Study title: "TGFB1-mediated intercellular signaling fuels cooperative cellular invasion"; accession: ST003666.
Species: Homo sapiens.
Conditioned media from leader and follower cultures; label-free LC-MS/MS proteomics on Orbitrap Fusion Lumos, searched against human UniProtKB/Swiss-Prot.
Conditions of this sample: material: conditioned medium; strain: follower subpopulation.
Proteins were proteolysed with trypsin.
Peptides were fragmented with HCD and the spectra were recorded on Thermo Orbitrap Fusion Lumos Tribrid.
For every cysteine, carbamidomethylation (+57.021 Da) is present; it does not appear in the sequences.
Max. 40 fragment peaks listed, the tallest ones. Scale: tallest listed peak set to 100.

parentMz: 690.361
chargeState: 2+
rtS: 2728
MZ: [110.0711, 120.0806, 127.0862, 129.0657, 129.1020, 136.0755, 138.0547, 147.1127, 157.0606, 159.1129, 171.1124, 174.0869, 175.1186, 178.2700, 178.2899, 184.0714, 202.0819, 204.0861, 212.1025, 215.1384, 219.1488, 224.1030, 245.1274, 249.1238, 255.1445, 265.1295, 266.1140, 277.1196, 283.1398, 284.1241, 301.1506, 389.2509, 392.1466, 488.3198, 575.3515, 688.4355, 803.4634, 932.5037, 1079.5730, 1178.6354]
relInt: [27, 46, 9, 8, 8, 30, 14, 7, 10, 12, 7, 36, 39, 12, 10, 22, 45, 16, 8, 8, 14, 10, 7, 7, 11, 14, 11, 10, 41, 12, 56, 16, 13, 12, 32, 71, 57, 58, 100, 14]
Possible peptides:
- NSVFEDLSVTLR, 0.99
Formula: C60H98N16O21
Backbone bonds with an ion: 9 of 11
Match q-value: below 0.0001
Protein match: Renin receptor (ATP6AP2, O75787)
Termini: one end was not made by the enzyme
Residues whose order the peaks leave open: N1-S2, T10-L11
Peak annotations: 120.0806: imm. F, 174.0869: a(2), 175.1186: y(1), 184.0714: b(2)-H2O, 202.0819: b(2), 215.1384: int(TL), 249.1238: int(FE-CO), 277.1196: int(FE), 283.1398: b(3)-H2O, 284.1241: b(3)-NH3, 301.1506: b(3), 389.2509: y(3), 392.1466: int(FED), 488.3198: y(4), 575.3515: y(5), 688.4355: y(6), 803.4634: y(7), 932.5037: y(8), 1079.5730: y(9), 1178.6354: y(10)